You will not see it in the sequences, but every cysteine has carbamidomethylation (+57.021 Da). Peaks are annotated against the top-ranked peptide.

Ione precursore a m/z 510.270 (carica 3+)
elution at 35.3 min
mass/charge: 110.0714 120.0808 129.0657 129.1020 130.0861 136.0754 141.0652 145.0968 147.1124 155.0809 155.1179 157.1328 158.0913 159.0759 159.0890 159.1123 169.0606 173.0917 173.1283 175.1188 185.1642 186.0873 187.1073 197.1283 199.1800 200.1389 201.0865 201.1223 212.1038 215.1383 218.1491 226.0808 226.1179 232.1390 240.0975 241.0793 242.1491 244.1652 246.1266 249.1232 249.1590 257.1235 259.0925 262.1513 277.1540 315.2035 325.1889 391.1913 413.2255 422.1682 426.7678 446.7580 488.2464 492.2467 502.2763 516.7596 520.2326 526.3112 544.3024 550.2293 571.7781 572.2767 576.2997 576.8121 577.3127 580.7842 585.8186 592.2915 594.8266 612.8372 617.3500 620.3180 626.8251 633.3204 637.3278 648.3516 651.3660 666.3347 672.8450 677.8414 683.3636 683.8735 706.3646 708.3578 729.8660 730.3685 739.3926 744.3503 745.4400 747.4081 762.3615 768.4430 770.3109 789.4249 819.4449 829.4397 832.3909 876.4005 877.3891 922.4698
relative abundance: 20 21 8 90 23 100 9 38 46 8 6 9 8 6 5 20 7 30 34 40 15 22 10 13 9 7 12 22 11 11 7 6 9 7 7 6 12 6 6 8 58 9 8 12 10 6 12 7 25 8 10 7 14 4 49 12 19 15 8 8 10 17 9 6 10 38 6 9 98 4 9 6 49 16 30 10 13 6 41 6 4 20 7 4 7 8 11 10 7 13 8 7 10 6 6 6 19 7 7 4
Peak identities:
136.0754	Imm-Y
158.0913	y1-NH3
175.1188	y1
249.1590	a2
277.1540	b2
544.3024	y9-CH4SO^2
576.2997	y9^2
594.8266	y10-CH4SO^2
626.8251	y10^2
651.3660	y11-CH4SO^2
677.8414	b11^2
683.3636	y11^2
747.4081	y6
Possible peptides:
* YITTM[Oxidation]RPQYALR, probability 90%
Modifications: oxidation on M5 | Chemical formula: C68H109N19O19S | Calculated monoisotopic mass: 1527.7868 Da | Backbone bonds with an ion: 5 of 11 | Protein: NSFL1 cofactor p47 (100116785, A0A7M7G2F7) | Location: 341-352 | Protein's organism: Nasonia vitripennis

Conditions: The sample originates from Nasonia vitripennis. Digestion of the proteins employed trypsin. These spectra were measured on Q Exactive HF.